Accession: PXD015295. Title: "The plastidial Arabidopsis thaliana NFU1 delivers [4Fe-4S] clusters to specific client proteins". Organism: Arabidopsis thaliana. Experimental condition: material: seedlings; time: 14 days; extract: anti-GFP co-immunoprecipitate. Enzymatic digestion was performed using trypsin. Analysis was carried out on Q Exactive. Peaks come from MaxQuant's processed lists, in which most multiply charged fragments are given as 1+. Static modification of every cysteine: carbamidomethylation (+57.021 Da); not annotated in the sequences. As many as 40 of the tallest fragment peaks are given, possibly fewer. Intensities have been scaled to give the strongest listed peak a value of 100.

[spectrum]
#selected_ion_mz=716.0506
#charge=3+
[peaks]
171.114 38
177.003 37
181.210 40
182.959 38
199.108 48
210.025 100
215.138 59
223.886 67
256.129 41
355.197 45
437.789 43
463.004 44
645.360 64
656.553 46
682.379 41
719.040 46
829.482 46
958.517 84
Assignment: TPGVTEAYQKIEALEQQIK [fairly high]
Mods: none
Chemical formula: C95H156N24O32
Theoretical neutral mass: 2145.1317 Da
Bonds covered: 6 of 18
Stretches of unproven order: T1-P2, T5-I11, A13-L14, E15-K19
Fragment annotation:
171.114,a2
199.108,b2
256.129,b3
355.197,b4
645.360,y5
829.482,y7
958.517,y8